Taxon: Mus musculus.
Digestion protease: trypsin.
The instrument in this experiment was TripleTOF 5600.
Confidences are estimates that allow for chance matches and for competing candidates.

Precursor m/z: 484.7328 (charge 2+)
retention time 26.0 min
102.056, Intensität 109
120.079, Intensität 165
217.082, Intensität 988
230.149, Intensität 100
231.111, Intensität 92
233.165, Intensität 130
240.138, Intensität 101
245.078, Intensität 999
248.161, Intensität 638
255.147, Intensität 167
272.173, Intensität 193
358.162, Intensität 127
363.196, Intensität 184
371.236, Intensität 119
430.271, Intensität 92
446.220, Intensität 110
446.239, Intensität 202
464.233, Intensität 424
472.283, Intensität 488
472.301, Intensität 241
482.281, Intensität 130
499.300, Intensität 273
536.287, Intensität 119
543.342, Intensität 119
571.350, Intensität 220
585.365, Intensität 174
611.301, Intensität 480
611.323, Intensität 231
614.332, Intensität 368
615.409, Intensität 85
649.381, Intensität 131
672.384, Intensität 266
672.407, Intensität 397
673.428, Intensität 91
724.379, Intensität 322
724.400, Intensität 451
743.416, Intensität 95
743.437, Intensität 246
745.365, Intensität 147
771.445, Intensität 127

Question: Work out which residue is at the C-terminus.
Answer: K (lysine).

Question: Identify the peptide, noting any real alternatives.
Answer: DELFTDTK [very likely, 95%]

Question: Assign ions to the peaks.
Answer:
m/z 248.161: y2
m/z 464.233: y4
m/z 611.301: y5
m/z 724.379: y6
m/z 245.078: b2
m/z 358.162: b3
m/z 230.149: y2-18
m/z 446.220: y4-18
m/z 217.082: a2
m/z 102.056: E immonium
m/z 120.079: F immonium

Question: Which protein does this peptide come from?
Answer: Carnitine O-palmitoyltransferase 2, mitochondrial (Cpt2, P52825), residues 232 to 239.

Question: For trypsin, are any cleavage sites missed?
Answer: Missed cleavages: none.

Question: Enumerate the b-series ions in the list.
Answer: b2 and b3.